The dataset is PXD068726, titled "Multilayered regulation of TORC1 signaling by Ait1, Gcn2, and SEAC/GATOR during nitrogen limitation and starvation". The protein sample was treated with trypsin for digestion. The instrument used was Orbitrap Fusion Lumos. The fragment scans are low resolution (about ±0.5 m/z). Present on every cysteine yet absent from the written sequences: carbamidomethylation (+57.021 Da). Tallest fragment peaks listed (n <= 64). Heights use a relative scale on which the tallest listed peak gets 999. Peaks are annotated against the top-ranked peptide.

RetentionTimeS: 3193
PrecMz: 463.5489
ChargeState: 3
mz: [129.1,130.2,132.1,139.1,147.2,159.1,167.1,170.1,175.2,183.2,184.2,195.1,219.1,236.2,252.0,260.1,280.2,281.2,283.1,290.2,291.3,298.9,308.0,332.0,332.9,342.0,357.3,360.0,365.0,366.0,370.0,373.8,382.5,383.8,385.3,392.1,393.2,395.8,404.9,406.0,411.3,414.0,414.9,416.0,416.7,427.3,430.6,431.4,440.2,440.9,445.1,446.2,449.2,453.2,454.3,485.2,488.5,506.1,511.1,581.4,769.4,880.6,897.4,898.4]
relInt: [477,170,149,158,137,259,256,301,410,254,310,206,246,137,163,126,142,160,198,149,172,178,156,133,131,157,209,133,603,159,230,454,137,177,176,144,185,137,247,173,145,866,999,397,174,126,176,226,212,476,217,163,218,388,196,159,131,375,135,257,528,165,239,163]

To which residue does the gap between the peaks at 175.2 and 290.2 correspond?
Subtraction gives 115.0, which matches the residue mass of aspartate (D) (115.0).

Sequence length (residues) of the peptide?
11 amino acid residues.

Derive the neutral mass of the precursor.
1387.625 Da, the result of (m/z minus 1.00728) times 3.

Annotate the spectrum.
769.4: y(6)+
175.2: y(1)+
453.2: y(3)+
506.1: y(8)++
184.2: b(2)-H3PO4+
581.4: y(4)+
404.9: b(7)++
897.4: y(7)+
449.2: y(7)++
385.3: y(6)++
291.3: y(4)++
898.4: y(7)+ iso1
281.2: b(3)-H3PO4+
342.0: y(5)++
290.2: y(2)+
395.8: b(7)-H2O++

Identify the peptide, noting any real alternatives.
NS(ph)PIQSTKYDR
Match probability: 0.99

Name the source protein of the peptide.
Chromatin assembly factor 1 subunit A (RLF2, Q12495), residues 93 to 103.

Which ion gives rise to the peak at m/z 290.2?
The peak at m/z 290.2 is the ion y(2)+, which here means the last 2 residues (DR), charge 1+.

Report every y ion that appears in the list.
y1, y2, y3, y4, y5, y6, y7 and y8.

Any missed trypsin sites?
The count is 1, after K8.